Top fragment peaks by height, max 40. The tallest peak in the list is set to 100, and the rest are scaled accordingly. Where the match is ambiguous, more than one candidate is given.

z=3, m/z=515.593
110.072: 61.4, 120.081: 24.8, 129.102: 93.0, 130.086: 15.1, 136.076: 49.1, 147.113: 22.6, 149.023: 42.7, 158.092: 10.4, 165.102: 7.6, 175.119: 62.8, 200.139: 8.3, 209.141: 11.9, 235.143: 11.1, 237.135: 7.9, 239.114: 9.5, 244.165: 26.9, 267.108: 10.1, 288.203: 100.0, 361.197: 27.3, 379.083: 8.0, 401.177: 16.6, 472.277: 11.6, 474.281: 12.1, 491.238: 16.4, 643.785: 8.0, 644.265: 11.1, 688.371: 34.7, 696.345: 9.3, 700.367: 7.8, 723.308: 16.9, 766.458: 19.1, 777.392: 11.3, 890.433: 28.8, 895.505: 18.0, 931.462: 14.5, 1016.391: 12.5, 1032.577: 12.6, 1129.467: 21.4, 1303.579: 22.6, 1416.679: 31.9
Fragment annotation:
mz,ion
288.203,y2
175.119,y1
688.371,y5
1416.679,y11
1303.579,y10
401.177,int. DER
931.462,y7
158.092,y1-NH3
643.785,y10-NH3 2+
Ranking: {"KLQEDQDERDLR": "confident, 99%"}
Chemical formula: C62H105N21O25; Explained intensity: 32%; Bonds covered: 6 of 11; Measured neutral mass: 1543.757 Da; Residues the ladder does not order: Q3-D5, Q6-D7, E8-D10

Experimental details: This sample is of Schistosoma mansoni origin. Sample conditions: material: male posterior third (back end); time: adult, 45 days after mouse infection; sex: male. Proteolysis was carried out with trypsin.